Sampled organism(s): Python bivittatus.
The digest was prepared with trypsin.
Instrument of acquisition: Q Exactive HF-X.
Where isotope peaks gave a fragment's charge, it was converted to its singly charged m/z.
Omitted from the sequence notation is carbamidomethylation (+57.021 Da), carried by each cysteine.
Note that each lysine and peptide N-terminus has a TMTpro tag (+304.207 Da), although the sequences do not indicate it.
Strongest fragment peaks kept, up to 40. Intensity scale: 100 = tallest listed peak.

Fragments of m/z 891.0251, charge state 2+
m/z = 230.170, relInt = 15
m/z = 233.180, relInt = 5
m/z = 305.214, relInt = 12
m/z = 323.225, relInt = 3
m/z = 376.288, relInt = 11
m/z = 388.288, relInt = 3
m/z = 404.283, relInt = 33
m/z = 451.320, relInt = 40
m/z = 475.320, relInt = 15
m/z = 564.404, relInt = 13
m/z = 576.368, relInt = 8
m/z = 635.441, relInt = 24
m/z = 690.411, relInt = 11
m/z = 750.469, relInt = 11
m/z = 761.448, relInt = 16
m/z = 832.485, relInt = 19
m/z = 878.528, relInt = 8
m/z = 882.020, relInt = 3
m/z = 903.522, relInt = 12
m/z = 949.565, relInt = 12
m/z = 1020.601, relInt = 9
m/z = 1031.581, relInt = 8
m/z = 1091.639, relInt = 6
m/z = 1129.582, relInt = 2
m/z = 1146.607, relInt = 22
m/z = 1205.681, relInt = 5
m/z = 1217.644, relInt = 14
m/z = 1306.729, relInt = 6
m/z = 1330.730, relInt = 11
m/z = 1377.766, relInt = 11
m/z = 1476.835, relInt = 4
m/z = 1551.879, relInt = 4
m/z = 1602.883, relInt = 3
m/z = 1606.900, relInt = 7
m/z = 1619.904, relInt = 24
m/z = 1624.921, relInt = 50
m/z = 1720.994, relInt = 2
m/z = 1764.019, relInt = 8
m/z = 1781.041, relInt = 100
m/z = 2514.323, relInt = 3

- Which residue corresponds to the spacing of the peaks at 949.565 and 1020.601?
  The step is 71.036; alanine (A) has residue mass 71.037 and matches it.

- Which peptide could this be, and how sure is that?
  VATNAAAQN(deam)AIK
Conf.: very strong

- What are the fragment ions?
  305.21 [tag ion]; 376.29 [a1]; 404.28 [b1]; 451.32 [y1]; 475.32 [b2]; 564.40 [y2]; 576.37 [b3]; 635.44 [y3]; 690.41 [b4]; 750.47 [y4]; 761.45 [b5]; 832.49 [b6]; 878.53 [y5]; 882.02 [precursor-H2O(2+)]; 903.52 [b7]; 949.57 [y6]; 1020.60 [y7]; 1031.58 [b8]; 1091.64 [y8]; 1129.58 [b9-NH3]; 1146.61 [b9]; 1205.68 [y9]; 1217.64 [b10]; 1306.73 [y10]; 1330.73 [b11]; 1377.77 [y11]; 1781.04 [precursor]

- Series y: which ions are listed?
  y1, y2, y3, y4, y5, y6, y7, y8, y9, y10 and y11.

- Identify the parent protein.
  Talin-2 isoform X1 (TLN2, A0A9F2NHH7), residues 902 to 913.